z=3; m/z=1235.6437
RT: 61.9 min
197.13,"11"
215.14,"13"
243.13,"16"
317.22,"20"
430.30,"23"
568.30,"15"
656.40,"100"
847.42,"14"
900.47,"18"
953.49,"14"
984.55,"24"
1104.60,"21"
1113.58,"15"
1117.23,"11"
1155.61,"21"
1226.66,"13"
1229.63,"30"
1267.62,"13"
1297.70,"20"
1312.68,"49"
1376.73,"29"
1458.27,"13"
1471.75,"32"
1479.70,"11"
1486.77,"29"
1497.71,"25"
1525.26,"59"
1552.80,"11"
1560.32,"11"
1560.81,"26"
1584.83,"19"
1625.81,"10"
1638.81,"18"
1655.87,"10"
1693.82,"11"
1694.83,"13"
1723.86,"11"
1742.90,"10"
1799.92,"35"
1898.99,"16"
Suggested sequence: ELLTEFGYKGEETPVIVGSALC[Propionamide]ALEGRDPELGLK (prob. 0.90)
Mods: propionamide on C22; Calculated mass: 3703.9019 Da; Cleavages seen: 23 of 33; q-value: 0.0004; Species: Homo sapiens; Measured neutral mass: 3703.909 Da
Peaks accounted for: {"197.13": "internal PV", "215.14": "a2", "243.13": "b2", "317.22": "y3", "430.30": "y4", "568.30": "b5-H2O", "656.40": "y6", "847.42": "b15^2", "900.47": "y17^2", "953.49": "b17^2", "984.55": "y9", "1104.60": "y21^2", "1113.58": "y10", "1117.23": "y31^3", "1226.66": "y11", "1229.63": "precursor-H2O^3", "1267.62": "b11", "1297.70": "y12", "1312.68": "y25^2", "1376.73": "y26^2", "1458.27": "y27^2", "1471.75": "y13", "1479.70": "b13-H2O", "1486.77": "y28^2", "1497.71": "b13", "1525.26": "b28^2", "1560.32": "y29^2", "1560.81": "y29^2 iso1", "1584.83": "y14", "1655.87": "y15", "1693.82": "b15", "1694.83": "b31^2", "1742.90": "y16", "1799.92": "y17", "1898.99": "y18"}

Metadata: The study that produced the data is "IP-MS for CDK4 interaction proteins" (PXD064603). Sample from Homo sapiens. Experimental condition: strain: HEK-293T; material: cells; genotype: Flag empty vector; treatment: anti-Flag immunoprecipitation; time: 48 h after transfection; extract: Flag M2-agarose pull-down, SDS-PAGE. The enzyme used for digestion was trypsin. How were the spectra acquired? On Orbitrap Fusion Lumos, using HCD.